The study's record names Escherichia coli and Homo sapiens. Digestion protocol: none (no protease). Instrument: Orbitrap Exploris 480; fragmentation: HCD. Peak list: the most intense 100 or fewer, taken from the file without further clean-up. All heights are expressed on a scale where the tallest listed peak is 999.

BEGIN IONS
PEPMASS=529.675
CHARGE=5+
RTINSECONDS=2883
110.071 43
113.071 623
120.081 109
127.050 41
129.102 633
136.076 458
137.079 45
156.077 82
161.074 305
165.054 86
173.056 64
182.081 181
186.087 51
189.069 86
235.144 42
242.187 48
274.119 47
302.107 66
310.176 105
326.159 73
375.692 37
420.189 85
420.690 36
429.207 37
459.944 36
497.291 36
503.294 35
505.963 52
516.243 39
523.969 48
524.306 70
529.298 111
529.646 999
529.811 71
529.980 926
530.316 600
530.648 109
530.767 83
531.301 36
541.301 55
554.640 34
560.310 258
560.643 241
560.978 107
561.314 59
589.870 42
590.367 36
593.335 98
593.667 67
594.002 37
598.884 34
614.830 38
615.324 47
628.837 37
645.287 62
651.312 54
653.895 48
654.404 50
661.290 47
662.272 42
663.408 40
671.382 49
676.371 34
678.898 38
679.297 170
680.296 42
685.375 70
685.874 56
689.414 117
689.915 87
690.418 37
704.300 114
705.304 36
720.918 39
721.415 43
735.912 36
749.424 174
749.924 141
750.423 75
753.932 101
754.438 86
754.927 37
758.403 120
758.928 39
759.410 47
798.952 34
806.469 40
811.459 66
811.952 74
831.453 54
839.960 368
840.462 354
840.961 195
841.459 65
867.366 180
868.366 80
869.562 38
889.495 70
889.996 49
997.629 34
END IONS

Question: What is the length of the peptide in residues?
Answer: Number of residues: 24.

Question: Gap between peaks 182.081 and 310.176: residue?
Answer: The peaks are 128.095 apart, matching lysine (K) with residue mass 128.095.

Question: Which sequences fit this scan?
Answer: GMGQKDSYVGDEAQSKRGILTLKY
Confidence: 99%

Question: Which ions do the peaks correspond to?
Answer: [(136.076, "Imm-Y"), (137.079, "Imm-Y iso1"), (161.074, "a(2)"), (182.081, "y(1)"), (189.069, "b(2)"), (310.176, "y(2)"), (429.207, "internal GQKD"), (459.944, "y(12)³⁺"), (524.306, "y(4)"), (541.301, "y(14)³⁺"), (560.310, "y(15)³⁺"), (560.643, "y(15)³⁺ iso1"), (560.978, "y(15)³⁺ iso2"), (561.314, "y(15)³⁺ iso3"), (589.870, "y(10)²⁺"), (590.367, "y(10)²⁺ iso1"), (593.335, "y(16)³⁺"), (593.667, "y(16)³⁺ iso1"), (594.002, "y(16)³⁺ iso2"), (653.895, "y(11)²⁺"), (689.414, "y(12)²⁺"), (689.915, "y(12)²⁺ iso1"), (690.418, "y(12)²⁺ iso2"), (704.300, "b(7)"), (705.304, "b(7) iso1"), (753.932, "y(13)²⁺"), (754.438, "y(13)²⁺ iso1"), (811.459, "y(14)²⁺"), (831.453, "y(15)-NH3²⁺"), (839.960, "y(15)²⁺"), (840.462, "y(15)²⁺ iso1"), (840.961, "y(15)²⁺ iso2"), (841.459, "y(15)²⁺ iso3"), (867.366, "b(8)"), (868.366, "b(8) iso1"), (889.495, "y(16)²⁺"), (889.996, "y(16)²⁺ iso1")]

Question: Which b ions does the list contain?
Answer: b2, b7 and b8.

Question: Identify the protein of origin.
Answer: Actin, cytoplasmic 2 (ACTG1, P63261, Homo sapiens), residues 46 to 69 (shared; other genes: 5).

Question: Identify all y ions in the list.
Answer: y1, y2, y4, y10, y11, y12, y13, y14, y15 and y16.

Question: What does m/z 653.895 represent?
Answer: m/z 653.895 is labelled y(11)²⁺, which refers to the last 11 residues (QSKRGILTLKY), charge 2+.